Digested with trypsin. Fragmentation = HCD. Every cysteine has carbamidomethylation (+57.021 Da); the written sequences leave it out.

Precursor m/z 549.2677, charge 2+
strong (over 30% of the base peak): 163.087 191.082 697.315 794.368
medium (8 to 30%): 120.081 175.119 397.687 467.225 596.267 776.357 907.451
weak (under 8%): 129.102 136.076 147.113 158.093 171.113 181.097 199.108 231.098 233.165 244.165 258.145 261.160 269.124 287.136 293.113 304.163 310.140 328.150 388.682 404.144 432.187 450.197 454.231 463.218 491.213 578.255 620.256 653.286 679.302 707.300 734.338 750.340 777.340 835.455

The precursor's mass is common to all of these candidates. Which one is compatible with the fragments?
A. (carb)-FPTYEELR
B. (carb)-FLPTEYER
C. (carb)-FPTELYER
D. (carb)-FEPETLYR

B; (carb)-FLPTEYER. Matching b and y ions: 4 for A, 10 for B, 7 for C and 4 for D.

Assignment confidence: 0.99
Matched peaks:
mz,ion
794.368,b6+
163.087,a1+
191.082,b1+
697.315,y5+
175.119,y1+
596.267,y4+
120.081,imm. F
397.687,y6++
467.225,y3+
907.451,y7+
776.357,b6-H2O+
171.113,internal-PT-CO
328.150,internal-PTE
450.197,y3-NH3+
310.140,internal-PTE-H2O
777.340,y6-NH3+
199.108,internal-PT
679.302,y5-H2O+
304.163,b2+
287.136,y2-NH3+
136.076,imm. Y
293.113,internal-EY
181.097,internal-PT-H2O
578.255,y4-H2O+
491.213,internal-PTEY
158.093,y1-NH3+
620.256,internal-PTEYE
231.098,internal-TE
388.682,y6-H2O++
454.231,y7++